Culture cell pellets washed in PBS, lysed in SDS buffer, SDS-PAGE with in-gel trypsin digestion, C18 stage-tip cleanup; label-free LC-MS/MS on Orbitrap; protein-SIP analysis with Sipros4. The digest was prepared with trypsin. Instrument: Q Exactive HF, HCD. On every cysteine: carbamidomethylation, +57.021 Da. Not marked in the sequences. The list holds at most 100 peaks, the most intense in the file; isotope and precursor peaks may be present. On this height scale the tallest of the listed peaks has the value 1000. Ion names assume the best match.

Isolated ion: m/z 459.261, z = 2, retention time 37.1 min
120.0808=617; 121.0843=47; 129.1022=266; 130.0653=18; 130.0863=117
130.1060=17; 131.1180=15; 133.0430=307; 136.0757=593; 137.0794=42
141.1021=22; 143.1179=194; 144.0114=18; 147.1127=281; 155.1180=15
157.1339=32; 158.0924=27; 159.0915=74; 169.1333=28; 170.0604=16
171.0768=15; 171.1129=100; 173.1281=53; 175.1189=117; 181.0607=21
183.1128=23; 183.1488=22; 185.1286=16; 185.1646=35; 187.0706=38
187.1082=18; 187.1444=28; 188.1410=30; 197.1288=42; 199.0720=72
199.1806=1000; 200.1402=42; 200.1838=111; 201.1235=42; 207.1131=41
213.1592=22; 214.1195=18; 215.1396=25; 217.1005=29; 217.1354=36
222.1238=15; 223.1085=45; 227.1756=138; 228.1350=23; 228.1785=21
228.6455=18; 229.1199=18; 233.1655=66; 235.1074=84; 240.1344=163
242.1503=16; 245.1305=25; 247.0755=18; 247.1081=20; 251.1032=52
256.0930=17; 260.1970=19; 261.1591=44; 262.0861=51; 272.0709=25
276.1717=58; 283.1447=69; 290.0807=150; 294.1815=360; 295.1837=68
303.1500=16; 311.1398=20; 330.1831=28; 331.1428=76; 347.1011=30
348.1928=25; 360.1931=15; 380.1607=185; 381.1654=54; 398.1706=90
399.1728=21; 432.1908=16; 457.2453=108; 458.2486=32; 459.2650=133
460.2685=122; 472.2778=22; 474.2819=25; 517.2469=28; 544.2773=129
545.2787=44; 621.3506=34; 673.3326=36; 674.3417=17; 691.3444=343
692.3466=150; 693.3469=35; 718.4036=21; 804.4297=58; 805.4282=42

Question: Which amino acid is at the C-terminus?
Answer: K (lysine).

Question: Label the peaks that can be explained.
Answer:
147.1127: y1 +K
294.1815: y2 +F
457.2453: y3 +Y
544.2773: y4 +S
691.3444: y5 +F
804.4297: y6 +I
227.1756: b2 +LI
129.1022: y1-H2O
130.0863: y1-NH3
276.1717: y2-H2O
673.3326: y5-H2O
199.1806: a2
207.1131: int FS-CO
223.1085: int SY-CO
233.1655: int IF-CO
235.1074: int FS
251.1032: int SY
261.1591: int IF
283.1447: int YF-CO
311.1398: int YF
330.1831: int IFS-H2O
348.1928: int IFS
380.1607: int FSY-H2O
398.1706: int FSY
120.0808: imm(F)
136.0757: imm(Y)
121.0843: imm(F) 13C
130.1060: y1-H2O 13C
137.0794: imm(Y) 13C
200.1838: a2 13C
228.1785: b2 13C
295.1837: y2 13C
381.1654: int FSY-H2O 13C
399.1728: int FSY 13C
458.2486: y3 13C
545.2787: y4 13C
674.3417: y5-H2O 13C
692.3466: y5 13C
693.3469: y5 13C2
805.4282: y6 13C

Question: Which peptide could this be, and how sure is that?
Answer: LIFSYFK, secure

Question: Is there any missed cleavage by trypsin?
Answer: No missed sites.

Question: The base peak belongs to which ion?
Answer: The ion at m/z 199.1806 is a2, corresponding to the first 2 residues (LI), charge 1+, minus CO.

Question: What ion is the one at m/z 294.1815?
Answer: m/z 294.1815 represents y2, namely the last 2 residues (FK), charge 1+.